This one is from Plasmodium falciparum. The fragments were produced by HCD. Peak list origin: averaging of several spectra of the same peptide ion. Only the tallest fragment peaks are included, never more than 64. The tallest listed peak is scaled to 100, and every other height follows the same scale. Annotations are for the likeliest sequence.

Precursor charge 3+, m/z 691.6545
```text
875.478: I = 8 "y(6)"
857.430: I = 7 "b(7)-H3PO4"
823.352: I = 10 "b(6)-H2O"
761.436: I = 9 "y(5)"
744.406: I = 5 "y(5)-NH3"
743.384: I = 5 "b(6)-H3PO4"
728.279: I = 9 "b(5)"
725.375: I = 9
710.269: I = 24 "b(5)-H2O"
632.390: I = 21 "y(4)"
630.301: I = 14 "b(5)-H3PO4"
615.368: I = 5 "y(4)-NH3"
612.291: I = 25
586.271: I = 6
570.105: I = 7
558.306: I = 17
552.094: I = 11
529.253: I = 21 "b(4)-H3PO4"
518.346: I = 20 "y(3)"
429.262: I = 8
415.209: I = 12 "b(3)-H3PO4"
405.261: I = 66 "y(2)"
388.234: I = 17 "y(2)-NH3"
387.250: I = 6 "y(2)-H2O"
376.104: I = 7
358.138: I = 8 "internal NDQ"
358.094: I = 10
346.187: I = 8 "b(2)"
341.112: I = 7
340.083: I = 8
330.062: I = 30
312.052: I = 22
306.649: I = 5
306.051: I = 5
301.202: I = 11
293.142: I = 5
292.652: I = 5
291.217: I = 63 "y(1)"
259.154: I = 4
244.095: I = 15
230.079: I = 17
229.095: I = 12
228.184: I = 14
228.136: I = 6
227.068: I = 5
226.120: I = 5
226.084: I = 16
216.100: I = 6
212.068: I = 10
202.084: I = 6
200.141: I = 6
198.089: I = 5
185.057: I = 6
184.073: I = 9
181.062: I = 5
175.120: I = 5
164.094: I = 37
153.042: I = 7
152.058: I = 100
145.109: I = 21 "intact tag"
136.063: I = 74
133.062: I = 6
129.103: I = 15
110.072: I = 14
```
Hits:
#1 [iTRAQ4plex]-SNS[Phospho]NTINDQNENINK[iTRAQ4plex] (strong, 95%)
Formula: C74[13C]6H134N25[15N]2O35P | Bond coverage: 8 of 14 | From protein: Dual 3',5'-cyclic-AMP and -GMP phosphodiesterase beta (PDEbeta, Q8I6Z7) | Protein's organism: Plasmodium falciparum | Residues whose order the peaks leave open: S1-N2, S3-T5, I6-Q9